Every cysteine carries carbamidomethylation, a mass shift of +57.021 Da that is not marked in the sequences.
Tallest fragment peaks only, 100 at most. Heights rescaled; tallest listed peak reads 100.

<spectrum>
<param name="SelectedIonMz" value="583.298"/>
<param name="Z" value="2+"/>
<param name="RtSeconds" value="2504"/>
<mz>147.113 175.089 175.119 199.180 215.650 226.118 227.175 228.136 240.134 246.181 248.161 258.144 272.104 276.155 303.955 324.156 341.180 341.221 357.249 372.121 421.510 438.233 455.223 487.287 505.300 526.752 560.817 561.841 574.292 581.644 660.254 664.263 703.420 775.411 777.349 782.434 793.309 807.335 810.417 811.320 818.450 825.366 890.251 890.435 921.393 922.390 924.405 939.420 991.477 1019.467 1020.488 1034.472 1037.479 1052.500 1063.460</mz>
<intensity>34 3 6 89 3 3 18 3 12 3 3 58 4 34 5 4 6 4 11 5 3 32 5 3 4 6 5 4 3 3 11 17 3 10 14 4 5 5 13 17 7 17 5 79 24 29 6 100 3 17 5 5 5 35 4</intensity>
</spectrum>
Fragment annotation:
y1	147.113
y2	276.155
y6	825.366
y7	939.420
y8	1052.500
y8(2+)	526.752
b2	227.175
b3	341.221
b6	775.411
b7	890.435
b8	1019.467
y2-H2O	258.144
y7-H2O	921.393
y7-NH3	922.390
a2	199.180
a8	991.477
parent-H2O(2+)	574.292
internal IN	228.136
Likeliest peptide: IINYRDDEK
Match probability: 99%
Alternatives: none found
Modified residues: none
Matched intensity: 69%
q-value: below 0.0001
From protein: Ubiquitin carboxyl-terminal hydrolase 7 (USP7, Q93009)
Protein positions: 140-148
Observed mass: 1164.581 Da
Residues whose order the peaks leave open: Y4-D6

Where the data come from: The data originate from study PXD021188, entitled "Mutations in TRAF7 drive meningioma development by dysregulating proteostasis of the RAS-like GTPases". Sample: Homo sapiens. The protein sample was treated with trypsin for digestion. Mass spectrometer: Q Exactive HF.